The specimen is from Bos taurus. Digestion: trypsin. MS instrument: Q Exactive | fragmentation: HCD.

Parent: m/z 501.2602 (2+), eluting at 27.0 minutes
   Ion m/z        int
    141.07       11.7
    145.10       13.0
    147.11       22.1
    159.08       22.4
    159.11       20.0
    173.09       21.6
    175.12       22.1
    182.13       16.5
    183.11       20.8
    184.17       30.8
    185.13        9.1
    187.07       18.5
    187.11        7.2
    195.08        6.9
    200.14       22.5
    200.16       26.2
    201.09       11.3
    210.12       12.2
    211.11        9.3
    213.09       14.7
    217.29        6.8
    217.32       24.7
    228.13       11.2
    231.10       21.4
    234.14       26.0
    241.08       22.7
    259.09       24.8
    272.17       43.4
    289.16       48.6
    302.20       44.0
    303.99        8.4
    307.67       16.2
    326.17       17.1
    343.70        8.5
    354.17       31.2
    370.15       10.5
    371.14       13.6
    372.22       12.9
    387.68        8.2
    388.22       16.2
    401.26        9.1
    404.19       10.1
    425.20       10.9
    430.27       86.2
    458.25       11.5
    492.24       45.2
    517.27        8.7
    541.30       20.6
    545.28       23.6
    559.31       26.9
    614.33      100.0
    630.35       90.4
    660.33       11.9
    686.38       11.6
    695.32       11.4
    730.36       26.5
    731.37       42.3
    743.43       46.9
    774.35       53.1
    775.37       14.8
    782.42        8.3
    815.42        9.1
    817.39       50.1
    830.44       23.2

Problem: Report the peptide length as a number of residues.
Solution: A total of 9 residues.

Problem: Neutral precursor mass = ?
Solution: 1000.506 Da, i.e. (m/z − 1.00728) × 2.

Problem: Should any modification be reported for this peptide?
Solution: No modifications to list.

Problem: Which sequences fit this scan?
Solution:
#1 EEIAEPVSK, 99%

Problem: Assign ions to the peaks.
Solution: 147.11 (y1+), 231.10 (a2+), 234.14 (y2+), 241.08 (b2-H2O+), 259.09 (b2+), 326.17 (internal EPV), 354.17 (b3-H2O+), 372.22 (y7++), 425.20 (b4-H2O+), 430.27 (y4+), 541.30 (y5-H2O+), 559.31 (y5+), 630.35 (y6+), 743.43 (y7+)
Likely also present: GESGQSWPR (2+, m/z 502.23): 175.12 (y1+), 187.07 (b2+), 272.17 (y2+), 458.25 (y3+), 545.28 (y4+), 730.36 (y6+), 817.39 (y7+)